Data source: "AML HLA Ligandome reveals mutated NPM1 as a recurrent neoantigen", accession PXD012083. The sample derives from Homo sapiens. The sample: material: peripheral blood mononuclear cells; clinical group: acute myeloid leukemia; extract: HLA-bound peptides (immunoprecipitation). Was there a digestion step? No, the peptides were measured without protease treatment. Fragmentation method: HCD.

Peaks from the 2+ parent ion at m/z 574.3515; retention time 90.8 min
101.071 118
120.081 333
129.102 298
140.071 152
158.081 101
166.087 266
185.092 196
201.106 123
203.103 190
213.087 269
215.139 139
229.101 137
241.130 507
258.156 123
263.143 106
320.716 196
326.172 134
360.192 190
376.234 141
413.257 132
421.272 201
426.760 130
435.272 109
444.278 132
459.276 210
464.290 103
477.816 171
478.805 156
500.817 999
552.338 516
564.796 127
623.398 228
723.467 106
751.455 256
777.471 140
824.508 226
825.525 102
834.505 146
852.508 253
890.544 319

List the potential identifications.
TRILRQTLF 0.99

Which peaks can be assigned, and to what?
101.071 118 imm. Q
120.081 333 imm. F
129.102 298 unknown
140.071 152 unknown
158.081 101 unknown
166.087 266 y1
185.092 196 unknown
201.106 123 unknown
203.103 190 unknown
213.087 269 unknown
215.139 139 unknown
229.101 137 unknown
241.130 507 b2-NH3
258.156 123 b2
263.143 106 unknown
320.716 196 b5++
326.172 134 unknown
360.192 190 unknown
376.234 141 b6-NH3++
413.257 132 unknown
421.272 201 unknown
426.760 130 b7-NH3++
435.272 109 b7++
444.278 132 unknown
459.276 210 unknown
464.290 103 unknown
477.816 171 unknown
478.805 156 unknown
500.817 999 unknown
552.338 516 unknown
564.796 127 unknown
623.398 228 b5-NH3
723.467 106 unknown
751.455 256 b6-NH3
777.471 140 y6
824.508 226 unknown
825.525 102 unknown
834.505 146 unknown
852.508 253 b7-NH3
890.544 319 y7

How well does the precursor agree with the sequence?
Theory gives m/z 574.3509; the error is then +1.0 ppm.

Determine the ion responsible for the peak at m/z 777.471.
The signal at m/z 777.471 corresponds to y6, namely the last 6 residues (LRQTLF), charge 1+.

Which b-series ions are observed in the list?
b2, b5 and b7.